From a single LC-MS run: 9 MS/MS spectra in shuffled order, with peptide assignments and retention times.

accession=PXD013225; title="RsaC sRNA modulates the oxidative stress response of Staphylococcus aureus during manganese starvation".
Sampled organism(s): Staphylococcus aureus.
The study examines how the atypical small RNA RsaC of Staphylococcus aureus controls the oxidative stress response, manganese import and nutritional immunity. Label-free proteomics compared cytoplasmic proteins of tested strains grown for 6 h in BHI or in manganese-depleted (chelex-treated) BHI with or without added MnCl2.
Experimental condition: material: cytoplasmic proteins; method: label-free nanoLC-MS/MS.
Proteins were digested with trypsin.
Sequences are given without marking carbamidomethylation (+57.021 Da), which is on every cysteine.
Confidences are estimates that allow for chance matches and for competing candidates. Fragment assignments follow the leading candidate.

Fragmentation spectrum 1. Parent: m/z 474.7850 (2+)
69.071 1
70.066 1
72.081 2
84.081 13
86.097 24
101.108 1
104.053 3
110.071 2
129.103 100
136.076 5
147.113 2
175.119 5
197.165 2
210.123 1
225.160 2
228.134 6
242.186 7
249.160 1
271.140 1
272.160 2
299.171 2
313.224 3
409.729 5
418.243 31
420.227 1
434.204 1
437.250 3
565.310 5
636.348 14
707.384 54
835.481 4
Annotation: 72.081 = V immonium, 84.081 = K-NH3 immonium, 86.097 = L/I immonium, 101.108 = K immonium, 136.076 = Y immonium, 175.119 = y1+, 225.160 = b2-NH3+, 242.186 = b2+, 271.140 = internal-AAQ, 313.224 = b3+, 409.729 = y7-NH3++, 418.243 = y7++, 420.227 = y3-NH3+, 434.204 = internal-AAQY, 437.250 = y3+, 565.310 = y4+, 636.348 = y5+, 707.384 = y6+, 835.481 = y7+
Matches:
#1 IKAAQYVR - 0.99
RT: 58.3 min

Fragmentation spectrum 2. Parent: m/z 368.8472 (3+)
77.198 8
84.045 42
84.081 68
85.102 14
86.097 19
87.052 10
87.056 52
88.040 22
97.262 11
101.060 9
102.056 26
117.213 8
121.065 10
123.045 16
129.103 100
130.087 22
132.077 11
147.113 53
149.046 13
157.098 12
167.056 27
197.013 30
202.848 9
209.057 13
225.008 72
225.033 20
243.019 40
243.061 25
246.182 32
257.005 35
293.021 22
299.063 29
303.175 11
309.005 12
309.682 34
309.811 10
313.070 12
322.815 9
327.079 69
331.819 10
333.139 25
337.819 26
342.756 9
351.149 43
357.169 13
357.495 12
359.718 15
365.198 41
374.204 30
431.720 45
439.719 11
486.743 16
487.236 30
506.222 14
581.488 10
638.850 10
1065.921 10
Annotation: 84.045 = E-H2O immonium, 84.081 = K-NH3 immonium, 87.056 = a1+, 88.040 = D immonium, 102.056 = E immonium, 129.103 = y1-H2O+, 130.087 = y1-NH3+, 147.113 = y1+, 246.182 = y2+, 309.682 = y5++, 365.198 = y6-H2O++, 374.204 = y6++, 431.720 = y7++, 486.743 = y8-H2O++, 487.236 = y8-NH3++
Matches:
#1 NQDESREVK - 0.98
RT: 16.7 min

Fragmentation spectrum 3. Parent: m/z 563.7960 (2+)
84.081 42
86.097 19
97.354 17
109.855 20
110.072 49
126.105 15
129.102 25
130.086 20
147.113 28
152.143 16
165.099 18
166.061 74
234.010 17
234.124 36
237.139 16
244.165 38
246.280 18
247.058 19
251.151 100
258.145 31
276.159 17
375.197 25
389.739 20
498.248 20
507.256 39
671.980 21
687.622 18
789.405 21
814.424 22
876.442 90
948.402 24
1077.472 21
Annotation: 84.081 = K-NH3 immonium, 86.097 = L/I immonium, 110.072 = H immonium, 129.102 = y1-H2O+, 130.086 = y1-NH3+, 147.113 = y1+, 251.151 = b2+, 375.197 = y4+, 498.248 = y10-H2O++, 507.256 = y10++, 789.405 = y8+, 876.442 = y9+
Matches:
#1 IHSTVVDNGGK - 0.99
RT: 30.7 min

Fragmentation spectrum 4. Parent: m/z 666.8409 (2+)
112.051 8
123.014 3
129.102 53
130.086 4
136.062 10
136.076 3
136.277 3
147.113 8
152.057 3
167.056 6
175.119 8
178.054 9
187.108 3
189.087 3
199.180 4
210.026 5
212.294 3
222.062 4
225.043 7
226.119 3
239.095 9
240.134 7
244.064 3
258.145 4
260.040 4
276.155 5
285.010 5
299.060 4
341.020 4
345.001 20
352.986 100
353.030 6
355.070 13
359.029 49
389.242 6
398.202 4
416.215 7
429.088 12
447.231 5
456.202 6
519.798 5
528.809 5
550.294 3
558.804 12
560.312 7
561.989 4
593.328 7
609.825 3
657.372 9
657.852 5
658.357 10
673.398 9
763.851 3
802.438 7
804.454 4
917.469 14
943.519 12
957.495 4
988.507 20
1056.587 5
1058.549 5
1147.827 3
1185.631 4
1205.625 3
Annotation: 175.119 = y1+, 189.087 = a2+, 398.202 = b4-H2O+, 416.215 = b4+, 447.231 = y4+, 550.294 = y10-NH3++, 558.804 = y10++, 560.312 = y5+, 673.398 = y6+, 802.438 = y7+, 917.469 = y8+, 988.507 = y9+
Matches:
#1 SEKADELINSAR - 0.99
RT: 73.4 min

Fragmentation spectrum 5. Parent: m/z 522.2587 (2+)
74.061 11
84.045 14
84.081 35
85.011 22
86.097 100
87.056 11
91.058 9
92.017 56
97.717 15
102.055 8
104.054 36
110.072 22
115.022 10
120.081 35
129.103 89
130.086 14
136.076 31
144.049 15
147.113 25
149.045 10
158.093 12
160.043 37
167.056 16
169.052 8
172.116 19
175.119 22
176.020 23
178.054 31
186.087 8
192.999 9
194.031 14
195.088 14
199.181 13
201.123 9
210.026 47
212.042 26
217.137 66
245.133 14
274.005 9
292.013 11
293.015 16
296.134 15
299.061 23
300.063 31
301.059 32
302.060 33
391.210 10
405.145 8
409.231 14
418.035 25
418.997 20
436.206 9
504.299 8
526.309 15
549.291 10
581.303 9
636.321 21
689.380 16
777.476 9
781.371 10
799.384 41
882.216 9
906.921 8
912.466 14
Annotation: 84.081 = K-NH3 immonium, 86.097 = L/I immonium, 104.054 = M immonium, 129.103 = y1-H2O+, 130.086 = y1-NH3+, 136.076 = Y immonium, 147.113 = y1+, 217.137 = a2+, 245.133 = b2+, 436.206 = y4+, 549.291 = y5+, 636.321 = y6+, 781.371 = y7-H2O+, 799.384 = y7+, 912.466 = y8+
Matches:
#1 MLYSLSSDK - 0.99
RT: 76.6 min

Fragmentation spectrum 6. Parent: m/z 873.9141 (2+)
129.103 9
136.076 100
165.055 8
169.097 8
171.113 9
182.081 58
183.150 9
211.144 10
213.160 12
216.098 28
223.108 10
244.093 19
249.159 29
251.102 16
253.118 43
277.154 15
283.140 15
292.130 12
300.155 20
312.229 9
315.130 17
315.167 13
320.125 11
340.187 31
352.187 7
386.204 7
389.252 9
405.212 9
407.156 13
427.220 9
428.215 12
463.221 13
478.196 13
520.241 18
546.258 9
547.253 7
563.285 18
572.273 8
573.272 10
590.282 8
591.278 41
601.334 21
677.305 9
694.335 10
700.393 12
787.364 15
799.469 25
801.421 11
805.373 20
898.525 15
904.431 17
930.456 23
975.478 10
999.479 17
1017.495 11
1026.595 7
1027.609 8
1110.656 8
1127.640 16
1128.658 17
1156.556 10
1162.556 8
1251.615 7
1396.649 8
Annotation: 136.076 = Y immonium, 169.097 = internal-AP, 171.113 = internal-VA, 182.081 = y1+, 183.150 = internal-PL-CO, 211.144 = internal-PL, 216.098 = internal-SQ, 223.108 = internal-SY-CO, 244.093 = internal-QD, 249.159 = a2+, 251.102 = internal-SY, 253.118 = y2+, 277.154 = b2+, 292.130 = internal-YQ, 315.130 = internal-QDA, 315.167 = internal-SQV, 340.187 = internal-PLE, 352.187 = y3+, 386.204 = internal-SQVA, 405.212 = b3+, 407.156 = internal-YQD, 427.220 = internal-PLES, 463.221 = y4-NH3+, 478.196 = internal-YQDA, 520.241 = b4+, 563.285 = a5+, 573.272 = b5-H2O+, 590.282 = internal-PLESY, 591.278 = b5+, 801.421 = b7+, 930.456 = b8+, 999.479 = b9-H2O+, 1017.495 = b9+, 1156.556 = y10+, 1162.556 = b10-H2O+
Matches:
#1 LYQDAPLESYSQVAY - 0.99
Likely also present: LVVVNKEQSLPANVTQVVVPDTLR, 3+, precursor 873.50. Ions: 213.160 = b2+, 312.229 = b3+, 389.252 = y3+, 601.334 = y5+, 799.469 = y7+, 1026.595 = y9+, 1110.656 = b10+, 1127.640 = y10+
RT: 129.2 min

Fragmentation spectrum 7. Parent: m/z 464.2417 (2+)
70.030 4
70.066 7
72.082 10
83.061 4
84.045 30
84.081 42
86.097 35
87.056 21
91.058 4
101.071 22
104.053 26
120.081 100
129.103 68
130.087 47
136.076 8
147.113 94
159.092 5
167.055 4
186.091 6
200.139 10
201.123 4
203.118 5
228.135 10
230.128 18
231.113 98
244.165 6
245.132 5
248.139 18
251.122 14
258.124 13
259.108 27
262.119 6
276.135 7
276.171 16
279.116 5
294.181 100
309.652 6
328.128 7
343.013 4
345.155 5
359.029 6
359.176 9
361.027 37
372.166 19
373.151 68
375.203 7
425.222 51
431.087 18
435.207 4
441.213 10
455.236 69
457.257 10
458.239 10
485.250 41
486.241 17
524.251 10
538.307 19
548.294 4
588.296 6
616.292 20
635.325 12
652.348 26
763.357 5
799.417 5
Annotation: 84.045 = Q-NH3 immonium, 84.081 = K-NH3 immonium, 86.097 = L/I immonium, 87.056 = N immonium, 101.071 = a1+, 104.053 = M immonium, 120.081 = F immonium, 129.103 = y1-H2O+, 130.087 = y1-NH3+, 147.113 = y1+, 200.139 = internal-NL-CO, 228.135 = internal-NL, 245.132 = internal-LM, 248.139 = a2+, 251.122 = internal-MF-CO, 258.124 = b2-H2O+, 259.108 = b2-NH3+, 262.119 = internal-FN, 276.135 = b2+, 276.171 = y2-H2O+, 279.116 = internal-MF, 294.181 = y2+, 359.176 = internal-NLM, 372.166 = b3-H2O+, 373.151 = b3-NH3+, 375.203 = internal-FNL, 425.222 = y3+, 455.236 = prec-H2O++, 485.250 = b4-H2O+, 538.307 = y4+, 616.292 = b5-H2O+, 635.325 = y5-NH3+, 652.348 = y5+, 763.357 = b6-H2O+, 799.417 = y6+
Matches:
#1 QFNLMFK - 0.99
RT: 111.7 min

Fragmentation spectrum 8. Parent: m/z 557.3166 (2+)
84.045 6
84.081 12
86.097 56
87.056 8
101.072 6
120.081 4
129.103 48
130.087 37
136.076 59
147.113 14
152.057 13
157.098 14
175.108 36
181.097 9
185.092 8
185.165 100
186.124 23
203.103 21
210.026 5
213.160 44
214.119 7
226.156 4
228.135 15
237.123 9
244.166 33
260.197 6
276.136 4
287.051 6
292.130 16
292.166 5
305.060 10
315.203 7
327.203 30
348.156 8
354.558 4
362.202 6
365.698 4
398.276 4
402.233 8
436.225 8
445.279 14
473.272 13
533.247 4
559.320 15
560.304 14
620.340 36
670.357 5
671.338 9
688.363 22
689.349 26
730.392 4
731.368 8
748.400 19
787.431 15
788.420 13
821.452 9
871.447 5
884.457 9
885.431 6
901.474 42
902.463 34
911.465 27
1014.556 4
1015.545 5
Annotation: 84.045 = E-H2O immonium, 84.081 = K-NH3 immonium, 86.097 = L/I immonium, 87.056 = N immonium, 101.072 = Q immonium, 129.103 = y1-H2O+, 130.087 = y1-NH3+, 147.113 = y1+, 185.165 = a2+, 213.160 = b2+, 260.197 = y2+, 327.203 = b3+, 445.279 = y4+, 559.320 = y5+, 670.357 = y6-H2O+, 671.338 = y6-NH3+, 688.363 = y6+, 787.431 = y7+, 901.474 = y8+, 1014.556 = y9+
Matches:
#1 VLNVENGQLK - 0.99
Likely also present: TTYQFASAPK, 2+, precursor 557.28. Ions: 203.103 = b2+, 244.166 = y2+, 315.203 = y3+, 402.233 = y4+, 473.272 = y5+, 620.340 = y6+, 748.400 = y7+, 911.465 = y8+
RT: 66.3 min

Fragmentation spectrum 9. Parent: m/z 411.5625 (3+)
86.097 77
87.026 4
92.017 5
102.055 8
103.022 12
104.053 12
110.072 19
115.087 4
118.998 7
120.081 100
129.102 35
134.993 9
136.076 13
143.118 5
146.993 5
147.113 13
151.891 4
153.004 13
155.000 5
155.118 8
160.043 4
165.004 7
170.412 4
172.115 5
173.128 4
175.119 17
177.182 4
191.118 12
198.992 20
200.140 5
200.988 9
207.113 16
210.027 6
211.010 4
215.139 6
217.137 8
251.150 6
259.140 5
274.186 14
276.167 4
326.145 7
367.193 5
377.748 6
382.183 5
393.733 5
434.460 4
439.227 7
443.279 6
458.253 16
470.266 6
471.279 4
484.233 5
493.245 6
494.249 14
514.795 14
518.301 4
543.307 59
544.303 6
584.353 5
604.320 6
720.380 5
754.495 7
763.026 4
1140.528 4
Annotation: 86.097 = L/I immonium, 102.055 = E immonium, 120.081 = F immonium, 175.119 = y1+, 274.186 = y2+, 393.733 = y6++, 458.253 = y7++, 514.795 = y8++, 543.307 = y9++
Matches:
#1 FGIELNREVR - 0.99
RT: 103.2 min